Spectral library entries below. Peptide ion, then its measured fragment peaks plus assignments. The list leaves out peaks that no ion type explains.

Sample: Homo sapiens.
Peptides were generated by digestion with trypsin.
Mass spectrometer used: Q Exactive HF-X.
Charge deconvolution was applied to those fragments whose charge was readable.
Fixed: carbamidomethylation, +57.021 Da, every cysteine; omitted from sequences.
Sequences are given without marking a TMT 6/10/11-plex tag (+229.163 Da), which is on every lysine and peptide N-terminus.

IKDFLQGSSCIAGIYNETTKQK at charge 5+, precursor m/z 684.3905
- 101.071;10 <imm(Q)>
- 120.081;17 <imm(F)>
- 133.043;27 <imm(C(cam))>
- 136.076;55 <imm(Y)>
- 230.171;69 <intact tag>
- 242.151;8 <internal LQ>
- 278.114;9 <internal YN>
- 343.255;7 <b1>
- 376.277;33 <y1>
- 504.336;19 <y2>
- 587.864;5 <y6-H2O++>
- 815.541;60 <b3>
- 861.595;13 <y3>
- 962.603;34 <b4>
- 1047.701;13 <a5>
- 1063.691;53 <y5>
- 1075.695;71 <b5>
- 1175.756;9 <a6>
- 1192.734;34 <y6>
- 1203.755;73 <b6>
- 1260.776;62 <b7>
- 1289.751;8 <y7-NH3>
- 1306.777;69 <y7>
- 1329.795;18 <b8-H2O>
- 1347.808;49 <b8>
- 1406.844;10 <a9>
- 1416.829;41 <b9-H2O>
- 1434.841;41 <b9>
- 1452.809;6 <y8-NH3>
- 1469.841;100 <y8>
- 1566.876;53 <a10>
- 1576.860;32 <b10-H2O>
- 1582.927;12 <y9>
- 1594.871;72 <b10>
- 1622.924;10 <y10-NH3>
- 1639.947;62 <y10>
- 1679.960;10 <a11>
- 1693.963;8 <y11-NH3>
- 1707.957;19 <b11>
- 1710.985;47 <y11>
- 1778.993;21 <b12>
- 1824.068;6 <y12>
- 1836.015;35 <b13>
Confidence: confident

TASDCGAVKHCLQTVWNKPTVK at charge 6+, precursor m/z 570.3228
- 110.072;32 <imm(H)>
- 133.043;6 <imm(C(cam))>
- 159.092;30 <imm(W)>
- 230.171;100 <intact tag>
- 376.277;32 <y1>
- 402.256;8 <b2>
- 475.345;15 <y2>
- 489.288;6 <b3>
- 576.394;13 <y3>
- 604.315;17 <b4>
- 658.389;12 <internal WNK>
- 673.447;38 <y4>
- 821.369;5 <b6>
- 892.407;6 <b7>
- 1030.705;13 <y5>
- 1144.749;23 <y6>
- 1330.829;29 <y7>
- 1348.733;31 <b9>
- 1457.795;10 <a10>
- 1485.792;24 <b10>
- 1617.829;22 <a11>
- 1645.823;34 <b11>
- 1758.907;19 <b12>
- 1886.966;34 <b13>
- 1970.003;41 <b14-H2O>
- 1988.015;6 <b14>
Confidence: confident

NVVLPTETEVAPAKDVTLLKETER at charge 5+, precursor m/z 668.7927
- 102.055;8 <imm(E)>
- 171.113;12 <internal VA>
- 175.119;20 <y1>
- 181.098;13 <internal PT-H2O>
- 199.108;9 <internal PT>
- 201.124;3 <internal VT>
- 203.103;7 <internal TE-CO>
- 213.087;7 <internal TE-H2O>
- 230.171;28 <intact tag>
- 231.098;15 <internal TE>
- 310.141;10 <internal PTE-H2O>
- 328.151;5 <internal PTE>
- 330.167;4 <internal TEV>
- 344.214;20 <b1>
- 405.210;5 <y3>
- 415.288;13 <a2>
- 443.283;62 <b2>
- 514.357;7 <a3>
- 526.356;5 <internal PAK>
- 542.351;86 <b3>
- 627.441;4 <a4>
- 641.383;10 <internal PAKD>
- 655.436;71 <b4>
- 1117.680;4 <y7>
- 1218.730;9 <y8>
- 1317.797;24 <y9>
- 1432.823;4 <y10>
- 1790.082;5 <y11>
- 1861.120;5 <y12>
- 1941.150;3 <y13-NH3>
- 1958.173;100 <y13>
- 2029.211;58 <y14>
- 2128.280;40 <y15>
- 2239.314;3 <y16-H2O>
- 2257.324;20 <y16>
- 2358.371;27 <y17>
- 2469.404;6 <y18-H2O>
- 2487.416;10 <y18>
- 2571.448;3 <y19-NH3>
- 2588.460;9 <y19>
- 2685.511;5 <y20>
Confidence: confident